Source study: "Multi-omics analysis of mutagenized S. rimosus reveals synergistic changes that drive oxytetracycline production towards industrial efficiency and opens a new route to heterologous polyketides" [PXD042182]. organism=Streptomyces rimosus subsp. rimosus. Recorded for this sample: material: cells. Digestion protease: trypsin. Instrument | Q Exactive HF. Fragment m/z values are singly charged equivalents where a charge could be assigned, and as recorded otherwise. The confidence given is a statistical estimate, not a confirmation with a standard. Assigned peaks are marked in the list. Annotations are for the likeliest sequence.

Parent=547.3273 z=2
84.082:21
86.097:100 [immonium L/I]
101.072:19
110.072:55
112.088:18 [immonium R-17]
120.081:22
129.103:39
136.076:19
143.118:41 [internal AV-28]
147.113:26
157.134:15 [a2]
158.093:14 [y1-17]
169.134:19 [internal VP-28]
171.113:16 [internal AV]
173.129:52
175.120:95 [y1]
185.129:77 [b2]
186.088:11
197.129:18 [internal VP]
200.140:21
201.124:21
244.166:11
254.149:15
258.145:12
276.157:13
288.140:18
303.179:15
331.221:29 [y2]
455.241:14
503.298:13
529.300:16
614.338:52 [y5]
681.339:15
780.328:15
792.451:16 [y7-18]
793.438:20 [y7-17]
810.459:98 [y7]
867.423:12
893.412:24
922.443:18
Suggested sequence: IAVPVPADRR [98%]
Elemental formula: C48H84N16O13
Precursor error: -0.3 ppm
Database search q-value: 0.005
Source protein: Glycosyl transferase family 2 (SRIMR7_08420, A0ABY3YVV1)
Position in protein: 126-135
Residues whose order the peaks leave open: I1-A2, P4-V5, P6-D8